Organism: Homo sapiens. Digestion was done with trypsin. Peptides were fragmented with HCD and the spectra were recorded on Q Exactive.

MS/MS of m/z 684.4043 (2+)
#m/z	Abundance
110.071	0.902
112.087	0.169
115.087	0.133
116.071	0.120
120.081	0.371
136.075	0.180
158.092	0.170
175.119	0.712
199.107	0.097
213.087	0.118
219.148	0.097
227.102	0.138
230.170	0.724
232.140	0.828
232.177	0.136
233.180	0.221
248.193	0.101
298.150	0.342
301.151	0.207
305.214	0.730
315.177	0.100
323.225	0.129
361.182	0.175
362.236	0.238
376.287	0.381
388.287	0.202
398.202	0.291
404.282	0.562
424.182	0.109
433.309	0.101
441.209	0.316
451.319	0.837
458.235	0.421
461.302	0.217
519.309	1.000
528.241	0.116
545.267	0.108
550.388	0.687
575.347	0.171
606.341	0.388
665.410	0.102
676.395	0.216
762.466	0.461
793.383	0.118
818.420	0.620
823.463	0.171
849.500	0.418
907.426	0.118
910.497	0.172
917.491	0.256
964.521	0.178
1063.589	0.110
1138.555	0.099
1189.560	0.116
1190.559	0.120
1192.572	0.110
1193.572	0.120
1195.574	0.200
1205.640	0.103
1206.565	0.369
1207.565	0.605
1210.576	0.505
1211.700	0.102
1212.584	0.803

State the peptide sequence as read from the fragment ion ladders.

A precursor at m/z 684.4043 with charge 2+ means a neutral mass of 1366.794 Da.

y series, C-terminal end first, starting from the mass of water plus a proton (19.018):
y1 451.319: +432.301 = K(+304.21)
y2 550.388: +99.069 = V
y3 665.410: +115.022 = D
y4 762.466: +97.056 = P
y5 849.500: +87.034 = S
y6 964.521: +115.021 = D
MH+ - last y ion: 403.28 = V with the terminal +304.21

b ions in order from the N-terminus, measured from a proton (1.007):
b1 404.282: +403.275 = V with the terminal +304.21
b2 519.309: +115.027 = D
b3 606.341: +87.032 = S
b5 818.420: +212.079 = a gap that could be D + P
b6 917.491: +99.071 = V
From: last b ion; to: whole peptide (MH+ - H2O); difference: 432.30 = K(+304.21)

Peptide: [TMTpro]-VDSPDVK[TMTpro] | calculated mass: 1366.795 Da.

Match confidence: very strong
Annotation: y(1) (451.32), y(2) (550.39), y(3) (665.41), y(4) (762.47), y(5) (849.50), y(6) (964.52), b(1) (404.28), b(2) (519.31), b(3) (606.34), b(5) (818.42), b(6) (917.49), y(1)-H2O (433.31), a(1) (376.29), cleaved tag (305.21)
Likely co-fragmented peptide: [TMTpro]-GVNTFSPEGR (2+, m/z 684.36): y(1) (175.12), y(2) (232.14), y(3) (361.18), y(4) (458.24), b(2) (461.30), y(5) (545.27), b(3) (575.35), b(4) (676.40), y(7) (793.38), b(5) (823.46), y(8) (907.43), b(6) (910.50)